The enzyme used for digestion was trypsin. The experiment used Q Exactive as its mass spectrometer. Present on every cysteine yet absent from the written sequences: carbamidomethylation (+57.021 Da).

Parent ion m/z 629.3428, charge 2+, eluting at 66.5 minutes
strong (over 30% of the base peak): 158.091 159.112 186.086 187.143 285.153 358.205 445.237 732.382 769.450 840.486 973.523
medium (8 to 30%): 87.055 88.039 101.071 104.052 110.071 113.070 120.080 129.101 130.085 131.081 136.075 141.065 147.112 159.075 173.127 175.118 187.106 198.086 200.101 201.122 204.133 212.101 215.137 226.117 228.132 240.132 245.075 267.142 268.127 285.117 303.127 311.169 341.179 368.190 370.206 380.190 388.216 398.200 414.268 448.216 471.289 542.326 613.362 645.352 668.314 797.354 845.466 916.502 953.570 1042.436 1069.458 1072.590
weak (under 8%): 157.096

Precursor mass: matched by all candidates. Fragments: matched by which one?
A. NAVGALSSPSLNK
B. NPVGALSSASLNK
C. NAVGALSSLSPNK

C fits best.

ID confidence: high
Peak identities: {"y10": 973.523, "b2": 186.086, "a2": 158.091, "y3": 358.205, "b3": 285.153, "y7": 732.382, "y4": 445.237, "y11": 1072.590, "y1-18": 129.101, "y8": 845.466, "y1": 147.112, "b3-17": 268.127, "a1": 87.055, "internal-AVG": 228.132, "internal-PN": 212.101, "y6": 645.352, "y9": 916.502, "y1-17": 130.085, "internal-LS": 201.122, "y3-17": 341.179, "b3-18": 267.142, "internal-LS-28": 173.127, "internal-VG": 157.096}
Another precursor seems to contribute: GTGSIAGVAAGPLGK/2 at m/z 628.35, with b2 159.075, y2 204.133, b4 303.127, y4 414.268, y5 471.289, y6 542.326, y7 613.362, y9 769.450, y10 840.486, y11 953.570